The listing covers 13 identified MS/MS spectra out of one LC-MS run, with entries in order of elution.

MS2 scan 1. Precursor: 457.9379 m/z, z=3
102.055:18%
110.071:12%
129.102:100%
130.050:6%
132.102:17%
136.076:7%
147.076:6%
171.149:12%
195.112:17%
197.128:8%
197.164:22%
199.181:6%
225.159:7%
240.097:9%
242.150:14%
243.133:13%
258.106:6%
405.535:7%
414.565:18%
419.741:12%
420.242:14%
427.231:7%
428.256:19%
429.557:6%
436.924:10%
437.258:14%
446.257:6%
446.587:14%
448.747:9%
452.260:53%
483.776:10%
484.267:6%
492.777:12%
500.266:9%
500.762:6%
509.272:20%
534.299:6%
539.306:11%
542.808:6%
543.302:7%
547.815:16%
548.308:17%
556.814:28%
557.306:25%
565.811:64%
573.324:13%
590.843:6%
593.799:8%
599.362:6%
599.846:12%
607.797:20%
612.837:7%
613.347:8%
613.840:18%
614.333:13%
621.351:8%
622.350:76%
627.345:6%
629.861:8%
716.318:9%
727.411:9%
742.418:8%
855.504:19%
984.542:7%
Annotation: 102.055 [Imm-E]; 132.102 [y1]; 225.159 [b2-NH3]; 240.097 [int EQ-H2O]; 242.150 [y2-H2O]; 243.133 [y2-NH3]; 258.106 [int EQ]; 419.741 [b7-NH3²⁺]; 428.256 [b7²⁺]; 452.260 [precursor-NH3³⁺]; 500.266 [y4-NH3]; 500.762 [y8-NH3²⁺]; 509.272 [y8²⁺]; 547.815 [b9-H2O²⁺]; 548.308 [b9-NH3²⁺]; 565.811 [y9²⁺]; 613.347 [y10-H2O²⁺]; 613.840 [y10-NH3²⁺]; 622.350 [y10²⁺]; 855.504 [b7]
Possible identities: {"KIIRTNEKEQL": 0.98}
Calculated mass: 1370.7882 Da | Precursor error: +2.7 ppm | Share of listed intensity explained: 43% | Backbone bonds with an ion: 5 of 10

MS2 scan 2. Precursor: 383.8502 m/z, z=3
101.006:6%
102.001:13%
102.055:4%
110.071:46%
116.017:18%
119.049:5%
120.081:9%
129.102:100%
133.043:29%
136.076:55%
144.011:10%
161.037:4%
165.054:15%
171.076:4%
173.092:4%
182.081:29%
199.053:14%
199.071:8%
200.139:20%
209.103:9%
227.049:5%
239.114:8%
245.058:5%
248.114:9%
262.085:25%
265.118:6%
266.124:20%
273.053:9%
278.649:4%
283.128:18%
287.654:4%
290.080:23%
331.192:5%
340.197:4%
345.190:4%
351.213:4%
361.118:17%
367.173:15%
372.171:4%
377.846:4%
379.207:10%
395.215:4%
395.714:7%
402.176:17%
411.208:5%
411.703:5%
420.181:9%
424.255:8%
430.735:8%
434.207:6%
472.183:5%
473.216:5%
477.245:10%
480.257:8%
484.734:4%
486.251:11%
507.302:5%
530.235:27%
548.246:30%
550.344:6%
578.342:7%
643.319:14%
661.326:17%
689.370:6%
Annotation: 102.055 [Imm-E]; 110.071 [Imm-H]; 133.043 [a1]; 136.076 [Imm-Y]; 182.081 [y1]; 200.139 [int AK]; 209.103 [int AH]; 239.114 [int HT]; 262.085 [a2]; 265.118 [y2-H2O]; 266.124 [int GAH]; 283.128 [y2]; 290.080 [b2]; 361.118 [b3]; 367.173 [int GAHT]; 377.846 [precursor-H2O³⁺]; 379.207 [int LGAH]; 395.215 [y7²⁺]; 402.176 [y3-H2O]; 430.735 [y8²⁺]; 434.207 [b8²⁺]; 472.183 [b4-NH3]; 473.216 [y4-H2O]; 484.734 [b9²⁺]; 486.251 [y9-H2O²⁺]; 530.235 [y5-H2O]; 548.246 [y5]; 643.319 [y6-H2O]; 661.326 [y6]
Possible identities: {"C(cam)EAKLGAHTY": 0.99}
Calculated mass: 1148.5284 Da | Precursor error: +0.3 ppm | Share of listed intensity explained: 59% | Backbone bonds with an ion: 6 of 9

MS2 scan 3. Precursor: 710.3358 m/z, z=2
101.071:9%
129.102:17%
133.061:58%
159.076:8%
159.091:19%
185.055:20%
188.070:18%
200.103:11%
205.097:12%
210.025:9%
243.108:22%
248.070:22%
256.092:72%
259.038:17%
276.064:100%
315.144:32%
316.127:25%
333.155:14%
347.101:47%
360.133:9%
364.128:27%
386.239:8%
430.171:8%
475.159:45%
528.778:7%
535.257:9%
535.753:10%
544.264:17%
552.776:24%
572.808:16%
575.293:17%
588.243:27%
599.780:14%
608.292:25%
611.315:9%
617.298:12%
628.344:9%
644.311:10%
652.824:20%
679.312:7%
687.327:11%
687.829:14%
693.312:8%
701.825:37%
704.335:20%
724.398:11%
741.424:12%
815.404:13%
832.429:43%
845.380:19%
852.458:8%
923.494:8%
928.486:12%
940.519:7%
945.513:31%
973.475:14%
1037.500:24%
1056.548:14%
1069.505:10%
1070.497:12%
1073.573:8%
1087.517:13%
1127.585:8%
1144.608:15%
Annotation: 101.071 [Imm-Q]; 159.091 [Imm-W]; 200.103 [int AQ]; 205.097 [y1]; 243.108 [int NQ]; 248.070 [a2]; 276.064 [b2]; 315.144 [y2-H2O]; 316.127 [y2-NH3]; 333.155 [y2]; 347.101 [b3]; 360.133 [int C(cam)AQ]; 386.239 [int KEK]; 430.171 [y3-NH3]; 475.159 [b4]; 528.778 [y8-NH3²⁺]; 535.257 [b9-H2O²⁺]; 535.753 [b9-NH3²⁺]; 544.264 [b9²⁺]; 572.808 [y9²⁺]; 575.293 [y4]; 588.243 [b5]; 599.780 [b10-NH3²⁺]; 608.292 [b10²⁺]; 644.311 [y10-NH3²⁺]; 652.824 [y10²⁺]; 701.825 [precursor-NH3²⁺]; 704.335 [y5]; 815.404 [y6-NH3]; 832.429 [y6]; 845.380 [b7]; 928.486 [y7-NH3]; 945.513 [y7]; 973.475 [b8]; 1056.548 [y8-NH3]; 1069.505 [b9-H2O]; 1070.497 [b9-NH3]; 1073.573 [y8]; 1087.517 [b9]; 1127.585 [y9-NH3]; 1144.608 [y9]
Possible identities: {"DC(cam)AQLKEKNQW": 0.99}
Calculated mass: 1418.6612 Da | Precursor error: -3.0 ppm | Share of listed intensity explained: 67% | Backbone bonds with an ion: 10 of 10

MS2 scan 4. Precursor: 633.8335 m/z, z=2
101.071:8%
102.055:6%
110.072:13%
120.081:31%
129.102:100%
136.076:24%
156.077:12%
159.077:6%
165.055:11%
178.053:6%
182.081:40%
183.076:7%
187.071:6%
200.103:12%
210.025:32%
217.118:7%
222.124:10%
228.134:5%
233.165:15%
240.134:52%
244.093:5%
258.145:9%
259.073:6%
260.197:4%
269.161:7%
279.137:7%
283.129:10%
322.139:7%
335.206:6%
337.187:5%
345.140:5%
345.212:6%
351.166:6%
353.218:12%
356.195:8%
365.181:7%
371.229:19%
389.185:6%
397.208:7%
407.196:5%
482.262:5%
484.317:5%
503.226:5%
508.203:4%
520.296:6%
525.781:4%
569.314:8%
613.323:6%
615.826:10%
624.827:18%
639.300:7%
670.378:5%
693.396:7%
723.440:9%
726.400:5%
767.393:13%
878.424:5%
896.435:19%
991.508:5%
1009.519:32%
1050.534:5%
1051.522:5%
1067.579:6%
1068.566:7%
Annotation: 102.055 [a1]; 136.076 [Imm-Y]; 159.077 [int GT]; 182.081 [y1]; 187.071 [int GE]; 240.134 [b2-H2O]; 244.093 [int GEG]; 258.145 [b2]; 283.129 [y2]; 322.139 [y3-H2O]; 345.140 [int GEGT]; 353.218 [b3-H2O]; 371.229 [b3]; 482.262 [b4-H2O]; 484.317 [int LEKI]; 508.203 [y5-H2O]; 569.314 [y10²⁺]; 624.827 [precursor-H2O²⁺]; 639.300 [y6]; 723.440 [b6-H2O]; 767.393 [y7]; 878.424 [y8-H2O]; 896.435 [y8]; 991.508 [y9-H2O]; 1009.519 [y9]; 1067.579 [b10-H2O]; 1068.566 [b10-NH3]
Possible identities: {"EKLEKIGEGTY": 0.99}
Calculated mass: 1265.6503 Da | Precursor error: +1.7 ppm | Share of listed intensity explained: 46% | Backbone bonds with an ion: 7 of 10

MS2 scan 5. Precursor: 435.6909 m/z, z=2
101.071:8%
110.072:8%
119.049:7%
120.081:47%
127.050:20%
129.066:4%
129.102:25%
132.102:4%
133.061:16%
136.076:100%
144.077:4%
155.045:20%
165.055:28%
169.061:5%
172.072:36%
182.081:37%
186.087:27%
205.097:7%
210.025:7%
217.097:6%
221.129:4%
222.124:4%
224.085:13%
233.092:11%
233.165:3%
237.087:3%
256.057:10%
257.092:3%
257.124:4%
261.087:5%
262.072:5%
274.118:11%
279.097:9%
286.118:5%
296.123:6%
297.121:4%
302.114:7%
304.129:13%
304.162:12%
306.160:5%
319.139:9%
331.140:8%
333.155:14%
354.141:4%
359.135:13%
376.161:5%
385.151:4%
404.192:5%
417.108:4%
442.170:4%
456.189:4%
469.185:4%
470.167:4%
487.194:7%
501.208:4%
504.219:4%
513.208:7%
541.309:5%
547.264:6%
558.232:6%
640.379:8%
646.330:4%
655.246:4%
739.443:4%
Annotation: 101.071 [Imm-Q]; 120.081 [Imm-F]; 136.076 [Imm-Y]; 144.077 [a2]; 155.045 [b2-NH3]; 172.072 [b2]; 182.081 [y1]; 186.087 [int GQ]; 205.097 [int FG]; 257.124 [int GQA]; 279.097 [y2-NH3]; 296.123 [y2]; 302.114 [b3-NH3]; 319.139 [b3]; 333.155 [int FGQ]; 359.135 [b4-NH3]; 376.161 [b4]; 404.192 [int FGQA]; 487.194 [b5-NH3]; 504.219 [b5]; 558.232 [b6-NH3]
Possible identities: {"GNFGQANY": 0.99}
Calculated mass: 869.3668 Da | Precursor error: +0.5 ppm | Share of listed intensity explained: 54% | Backbone bonds with an ion: 6 of 7

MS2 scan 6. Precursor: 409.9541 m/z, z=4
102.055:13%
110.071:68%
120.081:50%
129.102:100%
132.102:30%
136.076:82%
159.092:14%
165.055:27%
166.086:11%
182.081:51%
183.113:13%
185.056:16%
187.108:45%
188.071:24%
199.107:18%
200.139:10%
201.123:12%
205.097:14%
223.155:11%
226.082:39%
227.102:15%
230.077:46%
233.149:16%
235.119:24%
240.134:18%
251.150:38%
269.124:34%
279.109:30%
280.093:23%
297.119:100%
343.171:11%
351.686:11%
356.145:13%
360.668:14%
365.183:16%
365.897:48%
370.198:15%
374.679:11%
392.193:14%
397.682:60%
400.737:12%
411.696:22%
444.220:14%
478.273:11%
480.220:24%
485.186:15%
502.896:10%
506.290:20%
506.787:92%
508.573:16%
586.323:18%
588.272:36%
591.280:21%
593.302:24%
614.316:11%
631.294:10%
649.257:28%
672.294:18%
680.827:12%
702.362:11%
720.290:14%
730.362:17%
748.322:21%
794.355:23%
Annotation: 102.055 [Imm-E]; 110.071 [Imm-H]; 136.076 [Imm-Y]; 182.081 [y1]; 201.123 [a2]; 356.145 [int PEE]; 397.682 [y6²⁺]; 478.273 [int NIHL]; 480.220 [int DNIH]; 485.186 [int PEEE]; 508.573 [y12³⁺]; 591.280 [y9²⁺]; 593.302 [b5]; 794.355 [y6]
Possible identities: {"LDNIHLHPEEEKY": 0.90}
Calculated mass: 1635.7893 Da | Precursor error: -1.2 ppm | Share of listed intensity explained: 25% | Backbone bonds with an ion: 5 of 12

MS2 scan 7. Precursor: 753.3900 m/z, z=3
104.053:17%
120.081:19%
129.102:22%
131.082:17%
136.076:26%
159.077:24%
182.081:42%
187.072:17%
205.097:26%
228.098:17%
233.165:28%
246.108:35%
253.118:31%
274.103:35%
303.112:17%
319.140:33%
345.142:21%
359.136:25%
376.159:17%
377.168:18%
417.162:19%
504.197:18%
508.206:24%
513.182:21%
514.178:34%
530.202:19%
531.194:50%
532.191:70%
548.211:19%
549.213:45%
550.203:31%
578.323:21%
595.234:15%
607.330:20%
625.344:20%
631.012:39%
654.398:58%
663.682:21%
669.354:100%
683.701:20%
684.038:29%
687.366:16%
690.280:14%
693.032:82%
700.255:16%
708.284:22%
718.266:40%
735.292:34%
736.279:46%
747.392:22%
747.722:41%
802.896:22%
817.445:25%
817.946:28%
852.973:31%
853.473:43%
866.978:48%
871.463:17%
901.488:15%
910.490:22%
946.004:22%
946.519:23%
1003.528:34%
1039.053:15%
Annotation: 104.053 [Imm-M]; 136.076 [Imm-Y]; 182.081 [y1]; 253.118 [y2]; 274.103 [int DGT]; 345.142 [int SADA]; 508.206 [y5-H2O]; 654.398 [b6]; 747.392 [precursor-H2O³⁺]; 747.722 [precursor-NH3³⁺]; 802.896 [y14²⁺]; 817.445 [b14²⁺]; 817.946 [b14²⁺ 13C]; 866.978 [b15²⁺]; 901.488 [b16-H2O²⁺]; 910.490 [b16²⁺]; 946.004 [b17²⁺]; 1003.528 [b18²⁺]; 1039.053 [b19²⁺]
Possible identities: {"ARVIVDKYRDGTKMVSADAY": 0.90}
Calculated mass: 2257.1525 Da | Precursor error: -1.9 ppm | Share of listed intensity explained: 30% | Backbone bonds with an ion: 7 of 19

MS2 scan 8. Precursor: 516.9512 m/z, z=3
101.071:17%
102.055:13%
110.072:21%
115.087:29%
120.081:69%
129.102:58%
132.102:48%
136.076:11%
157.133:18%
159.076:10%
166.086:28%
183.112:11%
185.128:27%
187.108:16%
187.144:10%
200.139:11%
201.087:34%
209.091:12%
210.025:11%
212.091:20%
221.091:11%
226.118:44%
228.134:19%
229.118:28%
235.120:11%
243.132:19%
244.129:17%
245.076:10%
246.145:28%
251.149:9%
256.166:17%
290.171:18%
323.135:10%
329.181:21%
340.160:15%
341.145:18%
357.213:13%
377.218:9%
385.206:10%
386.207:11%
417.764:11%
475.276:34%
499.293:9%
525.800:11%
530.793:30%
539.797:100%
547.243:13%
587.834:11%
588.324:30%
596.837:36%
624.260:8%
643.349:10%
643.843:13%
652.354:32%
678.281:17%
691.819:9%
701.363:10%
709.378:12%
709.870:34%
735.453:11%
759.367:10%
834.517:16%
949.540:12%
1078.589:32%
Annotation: 101.071 [Imm-Q]; 102.055 [Imm-E]; 110.072 [Imm-H]; 132.102 [y1]; 226.118 [b2-H2O]; 228.134 [y2-H2O]; 229.118 [y2-NH3]; 244.129 [b2]; 245.076 [int DE]; 246.145 [y2]; 251.149 [int HL]; 340.160 [int PQN]; 357.213 [b3]; 417.764 [b7²⁺]; 475.276 [b8²⁺]; 530.793 [b9-H2O²⁺]; 539.797 [b9²⁺]; 588.324 [b10²⁺]; 643.349 [b11-H2O²⁺]; 643.843 [b11-NH3²⁺]; 652.354 [b11²⁺]; 709.378 [b12²⁺]; 735.453 [b6]; 834.517 [b7]; 949.540 [b8]; 1078.589 [b9]
Possible identities: {"DKLKHLVDEPQNL": 0.99}
Calculated mass: 1547.8308 Da | Precursor error: +0.7 ppm | Share of listed intensity explained: 47% | Backbone bonds with an ion: 9 of 12

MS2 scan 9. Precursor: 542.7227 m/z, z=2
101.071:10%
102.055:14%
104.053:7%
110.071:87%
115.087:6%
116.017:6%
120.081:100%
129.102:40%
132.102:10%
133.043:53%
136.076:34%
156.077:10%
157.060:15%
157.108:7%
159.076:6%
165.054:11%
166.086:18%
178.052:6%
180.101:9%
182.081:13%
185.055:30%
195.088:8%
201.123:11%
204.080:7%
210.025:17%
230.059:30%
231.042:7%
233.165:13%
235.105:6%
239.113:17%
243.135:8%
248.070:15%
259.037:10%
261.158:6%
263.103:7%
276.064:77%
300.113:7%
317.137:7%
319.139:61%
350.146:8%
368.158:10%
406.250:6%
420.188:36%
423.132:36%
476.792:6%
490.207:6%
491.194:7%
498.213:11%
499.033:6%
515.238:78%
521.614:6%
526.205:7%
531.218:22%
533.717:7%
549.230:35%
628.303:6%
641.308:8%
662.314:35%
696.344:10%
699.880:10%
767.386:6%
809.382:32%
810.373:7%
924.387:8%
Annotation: 102.055 [Imm-E]; 110.071 [Imm-H]; 120.081 [Imm-F]; 133.043 [a1]; 136.076 [Imm-Y]; 182.081 [y1]; 233.165 [int FI-CO]; 235.105 [int DF-CO]; 239.113 [int TH]; 243.135 [int IE]; 248.070 [a2]; 261.158 [int FI]; 263.103 [int DF]; 276.064 [b2]; 319.139 [y2]; 350.146 [int ETH-H2O]; 368.158 [int ETH]; 420.188 [y3]; 423.132 [b3]; 531.218 [y4-H2O]; 533.717 [precursor-H2O²⁺]; 549.230 [y4]; 662.314 [y5]; 809.382 [y6]
Possible identities: {"C(cam)DFIETHY": 0.99}
Calculated mass: 1083.4331 Da | Precursor error: -2.1 ppm | Share of listed intensity explained: 60% | Backbone bonds with an ion: 6 of 7

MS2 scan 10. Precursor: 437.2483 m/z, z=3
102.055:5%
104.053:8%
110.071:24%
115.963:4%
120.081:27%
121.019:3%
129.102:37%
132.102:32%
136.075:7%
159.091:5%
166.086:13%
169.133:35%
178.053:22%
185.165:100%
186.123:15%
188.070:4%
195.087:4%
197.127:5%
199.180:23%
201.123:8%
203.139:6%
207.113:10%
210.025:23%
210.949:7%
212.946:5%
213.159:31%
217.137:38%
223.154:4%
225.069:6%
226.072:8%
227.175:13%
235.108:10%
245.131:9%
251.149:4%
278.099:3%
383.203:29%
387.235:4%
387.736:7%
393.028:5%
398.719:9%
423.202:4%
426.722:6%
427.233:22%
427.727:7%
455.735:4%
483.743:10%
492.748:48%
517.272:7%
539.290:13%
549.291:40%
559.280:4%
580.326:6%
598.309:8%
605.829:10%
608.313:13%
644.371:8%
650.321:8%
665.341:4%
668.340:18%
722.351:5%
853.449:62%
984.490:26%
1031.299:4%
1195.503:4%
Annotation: 102.055 [Imm-E]; 104.053 [Imm-M]; 110.071 [Imm-H]; 132.102 [y1]; 185.165 [a2]; 186.123 [int GK]; 195.087 [int HG]; 199.180 [int LL-CO]; 213.159 [b2]; 217.137 [int LM-CO]; 227.175 [int LL]; 245.131 [int LM]; 383.203 [y4]; 398.719 [y8²⁺]; 427.233 [y9²⁺]; 483.743 [y10-H2O²⁺]; 492.748 [y10²⁺]; 539.290 [y6]; 549.291 [y11²⁺]; 605.829 [y12²⁺]; 650.321 [y7-H2O]; 668.340 [y7]; 853.449 [y9]; 984.490 [y10]
Possible identities: {"VLLMGKEGVHGGL": 0.99}
Calculated mass: 1308.7224 Da | Precursor error: +0.5 ppm | Share of listed intensity explained: 63% | Backbone bonds with an ion: 9 of 12

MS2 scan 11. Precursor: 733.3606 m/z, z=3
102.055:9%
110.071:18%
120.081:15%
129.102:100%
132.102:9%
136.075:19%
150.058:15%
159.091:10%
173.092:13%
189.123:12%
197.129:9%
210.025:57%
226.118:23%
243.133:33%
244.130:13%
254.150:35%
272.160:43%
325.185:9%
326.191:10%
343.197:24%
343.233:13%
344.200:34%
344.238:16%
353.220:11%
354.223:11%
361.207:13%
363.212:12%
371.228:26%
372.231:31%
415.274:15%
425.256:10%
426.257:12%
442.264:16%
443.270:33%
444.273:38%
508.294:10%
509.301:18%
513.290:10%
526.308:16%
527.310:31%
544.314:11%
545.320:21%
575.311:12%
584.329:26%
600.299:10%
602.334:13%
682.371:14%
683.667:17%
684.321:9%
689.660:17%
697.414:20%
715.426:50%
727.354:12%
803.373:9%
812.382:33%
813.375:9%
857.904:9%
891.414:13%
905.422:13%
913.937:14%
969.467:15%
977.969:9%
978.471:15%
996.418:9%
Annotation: 102.055 [Imm-E]; 110.071 [Imm-H]; 132.102 [y1]; 159.091 [Imm-W]; 226.118 [b2-H2O]; 243.133 [y2-H2O]; 244.130 [b2]; 344.200 [a3]; 371.228 [y3-H2O]; 575.311 [y4]; 600.299 [b5]; 727.354 [precursor-H2O³⁺]; 803.373 [b13-H2O²⁺]; 812.382 [b13²⁺]; 905.422 [b14²⁺]; 913.937 [y14²⁺]; 969.467 [b15²⁺]; 977.969 [y15²⁺]; 978.471 [y15²⁺ 13C]
Possible identities: {"DKQLDEREHTIEEWKEL": 0.90}
Calculated mass: 2197.0651 Da | Precursor error: -2.3 ppm | Share of listed intensity explained: 26% | Backbone bonds with an ion: 7 of 16

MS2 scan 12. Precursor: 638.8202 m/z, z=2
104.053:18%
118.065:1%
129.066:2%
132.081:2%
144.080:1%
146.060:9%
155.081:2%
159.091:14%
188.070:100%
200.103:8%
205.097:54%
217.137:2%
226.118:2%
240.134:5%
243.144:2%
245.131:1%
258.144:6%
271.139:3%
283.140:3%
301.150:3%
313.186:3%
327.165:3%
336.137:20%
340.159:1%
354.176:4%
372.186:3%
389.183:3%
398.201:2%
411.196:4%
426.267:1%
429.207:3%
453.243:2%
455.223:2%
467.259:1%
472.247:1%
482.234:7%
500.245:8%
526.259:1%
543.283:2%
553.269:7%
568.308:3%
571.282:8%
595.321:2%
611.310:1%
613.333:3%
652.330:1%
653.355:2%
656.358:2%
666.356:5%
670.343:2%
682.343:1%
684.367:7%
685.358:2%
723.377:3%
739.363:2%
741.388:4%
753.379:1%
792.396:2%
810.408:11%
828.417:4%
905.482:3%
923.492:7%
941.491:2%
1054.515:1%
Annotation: 104.053 [Imm-M]; 129.066 [b2]; 159.091 [Imm-W]; 200.103 [b3]; 205.097 [y1]; 217.137 [int LM-CO]; 240.134 [int LGS-H2O]; 243.144 [a4]; 245.131 [int LM]; 258.144 [int LGS]; 271.139 [b4]; 301.150 [int GAAT]; 313.186 [int GAAL]; 336.137 [y2]; 354.176 [b5-H2O]; 372.186 [b5]; 389.183 [int GSLM]; 411.196 [b6-H2O]; 429.207 [b6]; 472.247 [a7]; 482.234 [b7-H2O]; 500.245 [b7]; 543.283 [a8]; 553.269 [b8-H2O]; 571.282 [b8]; 666.356 [b9-H2O]; 684.367 [b9]; 723.377 [b10-H2O]; 741.388 [b10]; 810.408 [b11-H2O]; 828.417 [b11]; 923.492 [b12-H2O]
Possible identities: {"AGAATGAALGSLMW": 0.99}
Calculated mass: 1275.6282 Da | Precursor error: -1.8 ppm | Share of listed intensity explained: 59% | Backbone bonds with an ion: 12 of 13

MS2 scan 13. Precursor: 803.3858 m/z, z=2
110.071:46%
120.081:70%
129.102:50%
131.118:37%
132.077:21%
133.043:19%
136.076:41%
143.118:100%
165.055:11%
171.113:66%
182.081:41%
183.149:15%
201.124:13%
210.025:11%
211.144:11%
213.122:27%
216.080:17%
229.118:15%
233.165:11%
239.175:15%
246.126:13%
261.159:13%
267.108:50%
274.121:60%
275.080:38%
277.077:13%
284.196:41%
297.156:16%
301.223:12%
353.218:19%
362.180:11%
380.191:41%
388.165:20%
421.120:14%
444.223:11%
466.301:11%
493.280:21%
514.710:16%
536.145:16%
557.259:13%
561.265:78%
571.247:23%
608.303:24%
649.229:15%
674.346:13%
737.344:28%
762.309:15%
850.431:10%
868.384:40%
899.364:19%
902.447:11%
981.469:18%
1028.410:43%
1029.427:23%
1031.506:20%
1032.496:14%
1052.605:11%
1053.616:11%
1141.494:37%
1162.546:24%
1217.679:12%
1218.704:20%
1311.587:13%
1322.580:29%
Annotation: 110.071 [Imm-H]; 133.043 [Imm-C(cam)]; 136.076 [Imm-Y]; 143.118 [a2]; 171.113 [b2]; 182.081 [y1]; 284.196 [b3]; 362.180 [int IHE-H2O]; 380.191 [int IHE]; 421.120 [int C(cam)ME]; 444.223 [b4]; 536.145 [int C(cam)MED]; 557.259 [b5-H2O]; 561.265 [y4]; 674.346 [y5]; 902.447 [y7]; 1031.506 [y8]; 1162.546 [y9]; 1311.587 [b11]; 1322.580 [y10]
Possible identities: {"GIIC(cam)MEDLIHEIY": 0.99}
Calculated mass: 1604.7579 Da | Precursor error: -0.5 ppm | Share of listed intensity explained: 40% | Backbone bonds with an ion: 9 of 12

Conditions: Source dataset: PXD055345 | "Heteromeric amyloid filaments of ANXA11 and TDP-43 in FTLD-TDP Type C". The sample was sourced from Homo sapiens. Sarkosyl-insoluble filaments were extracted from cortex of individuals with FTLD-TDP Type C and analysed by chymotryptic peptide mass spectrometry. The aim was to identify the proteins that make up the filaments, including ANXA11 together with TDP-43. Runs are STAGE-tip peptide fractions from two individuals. Conditions of this sample: material: prefrontal cortex, sarkosyl-insoluble filament extract; clinical group: FTLD-TDP type C; extract: sarkosyl-insoluble, chymotrypsin digest; fraction: 1. The protease used was chymotrypsin. Recorded with HCD fragmentation (instrument: Q Exactive Plus).